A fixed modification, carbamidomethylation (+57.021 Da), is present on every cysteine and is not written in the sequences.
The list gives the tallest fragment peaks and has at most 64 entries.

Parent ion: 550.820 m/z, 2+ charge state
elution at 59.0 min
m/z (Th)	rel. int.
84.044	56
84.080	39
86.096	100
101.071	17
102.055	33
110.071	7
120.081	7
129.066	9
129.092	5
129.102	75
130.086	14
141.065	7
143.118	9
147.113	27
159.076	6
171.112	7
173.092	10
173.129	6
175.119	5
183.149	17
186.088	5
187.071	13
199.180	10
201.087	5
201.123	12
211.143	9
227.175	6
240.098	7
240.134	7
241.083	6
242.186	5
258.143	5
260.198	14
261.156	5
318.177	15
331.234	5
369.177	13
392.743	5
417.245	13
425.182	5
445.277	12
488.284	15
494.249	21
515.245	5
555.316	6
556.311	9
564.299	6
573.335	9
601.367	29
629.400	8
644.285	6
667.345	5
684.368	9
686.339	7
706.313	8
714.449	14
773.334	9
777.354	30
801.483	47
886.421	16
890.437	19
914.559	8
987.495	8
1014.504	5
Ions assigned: 147.113: y1, 261.156: y2, 318.177: y3, 417.245: y4, 488.284: y5, 601.367: y6, 714.449: y7, 801.483: y8, 914.559: y9, 187.071: b2, 129.102: y1-H2O, 130.086: y1-NH3, 369.177: b4-H2O, 159.076: a2, 84.080: imm. K-NH3, 86.096: imm. L/I
Suggested sequence: ADISIIAVGNK
Reliability: high, 99%
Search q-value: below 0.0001
Measured neutral mass: 1099.625 Da
Residues whose order the peaks leave open: A1-D2
Likely interfering peptide: AEKGEEEIKILEEQQNALK [z=4] - 201.087: b2, 260.198: y2, 331.234: y3, 445.277: y4, 515.245: b5, 573.335: y5, 644.285: b6, 773.334: b7, 886.421: b8, 1014.504: b9

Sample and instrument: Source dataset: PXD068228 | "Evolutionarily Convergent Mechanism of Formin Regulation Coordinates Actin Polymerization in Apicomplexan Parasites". The origin of the sample is Toxoplasma gondii ME49. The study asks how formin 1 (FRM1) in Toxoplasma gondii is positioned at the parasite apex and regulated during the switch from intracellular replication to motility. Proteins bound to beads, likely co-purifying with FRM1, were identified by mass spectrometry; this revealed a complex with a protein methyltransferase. Conditions of this sample: strain: ME49; extract: in-gel tryptic digest. The proteins had been digested by trypsin. Instrument for these spectra: Orbitrap Eclipse.